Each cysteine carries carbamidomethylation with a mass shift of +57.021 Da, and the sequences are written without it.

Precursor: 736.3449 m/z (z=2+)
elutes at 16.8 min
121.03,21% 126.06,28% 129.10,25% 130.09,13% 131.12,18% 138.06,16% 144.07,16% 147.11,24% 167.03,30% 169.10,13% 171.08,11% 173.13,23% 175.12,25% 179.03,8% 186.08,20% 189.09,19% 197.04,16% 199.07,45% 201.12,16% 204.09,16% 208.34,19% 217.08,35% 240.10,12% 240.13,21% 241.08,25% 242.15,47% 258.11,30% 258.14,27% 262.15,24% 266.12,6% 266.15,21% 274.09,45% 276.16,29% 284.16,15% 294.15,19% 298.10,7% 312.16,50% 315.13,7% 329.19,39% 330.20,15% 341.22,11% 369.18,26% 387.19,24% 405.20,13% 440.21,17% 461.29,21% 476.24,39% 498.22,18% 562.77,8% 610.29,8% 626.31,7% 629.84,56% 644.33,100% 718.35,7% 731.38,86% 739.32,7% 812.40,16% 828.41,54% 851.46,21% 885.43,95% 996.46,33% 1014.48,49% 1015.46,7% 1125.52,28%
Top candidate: ESLQEGPSPAAEEK (prob. 99%)
PTMs: none
Elemental formula: C61H98N16O26
Cleavages seen: 9 of 13
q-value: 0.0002
Protein: Bcl-2 Bcl-2 homology region 1-3 domain-containing protein (BCL2L13, A0ABI7YY40)
Protein positions: 418-431
Protein's organism: Felis catus
Observed mass: 1470.675 Da
Residues whose order the peaks leave open: E1-S2, L3-Q4, P7-S8, P9-A10
Fragment assignments:
mz,ion
147.11,y1
276.16,y2
405.20,y3
476.24,y4
644.33,y6
828.41,y8
885.43,y9
1014.48,y10
217.08,b2
996.46,b10
129.10,y1-H2O
130.09,y1-NH3
387.19,y3-H2O
1125.52,y11-NH3
562.77,y11-H2O(2+)
199.07,b2-H2O
312.16,b3-H2O
440.21,b4-H2O
189.09,a2
169.10,int. PA
173.13,int. SL-CO
201.12,int. SL
240.13,int. PAA
242.15,int. LQ
315.13,int. QEG
369.18,int. PAAE
498.22,int. PAAEE

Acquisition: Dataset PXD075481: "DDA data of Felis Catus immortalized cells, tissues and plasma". Biological source: Felis catus. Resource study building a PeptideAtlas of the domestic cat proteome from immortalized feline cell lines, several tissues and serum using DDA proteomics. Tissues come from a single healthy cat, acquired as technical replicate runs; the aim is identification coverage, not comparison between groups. The sample: material: brain tissue; health: healthy. The proteins had been digested by trypsin. MS instrument: Q Exactive HF | fragmentation: HCD.